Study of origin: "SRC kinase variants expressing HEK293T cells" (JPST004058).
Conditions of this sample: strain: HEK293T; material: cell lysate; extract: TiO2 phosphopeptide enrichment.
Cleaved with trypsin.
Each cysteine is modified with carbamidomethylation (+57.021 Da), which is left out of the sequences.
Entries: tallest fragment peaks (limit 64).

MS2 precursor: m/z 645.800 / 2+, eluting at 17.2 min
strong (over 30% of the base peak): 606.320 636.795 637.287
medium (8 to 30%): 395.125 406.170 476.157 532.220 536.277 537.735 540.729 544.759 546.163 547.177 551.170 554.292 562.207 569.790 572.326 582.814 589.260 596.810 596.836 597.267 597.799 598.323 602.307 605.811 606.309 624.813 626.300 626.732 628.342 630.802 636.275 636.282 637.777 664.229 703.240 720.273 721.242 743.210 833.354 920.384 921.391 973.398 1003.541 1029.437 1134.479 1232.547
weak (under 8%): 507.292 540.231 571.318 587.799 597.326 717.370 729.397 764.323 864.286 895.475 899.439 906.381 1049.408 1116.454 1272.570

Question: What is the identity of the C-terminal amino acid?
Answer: Arginine (R)

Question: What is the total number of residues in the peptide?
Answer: Its length is 11 residues.

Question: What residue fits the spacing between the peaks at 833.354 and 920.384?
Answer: It works out to 87.030, which fits serine (S) (residue mass 87.032).

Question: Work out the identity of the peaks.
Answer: {"562.21": "y4", "720.27": "y6", "833.35": "y7", "920.38": "y8", "1134.48": "y10", "571.32": "b5", "628.34": "b6", "729.40": "b7", "1029.44": "b9", "1116.45": "b10", "703.24": "y6-17", "554.29": "b5-17", "596.81": "precursor-98(2+)", "636.80": "precursor-18(2+)", "637.29": "precursor-17(2+)"}

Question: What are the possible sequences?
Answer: RDVSLGTY[Phospho]GSR, 0.99

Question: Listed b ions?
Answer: b5, b6, b7, b9 and b10.

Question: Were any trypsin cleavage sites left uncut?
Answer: The peptide has 1, after R1.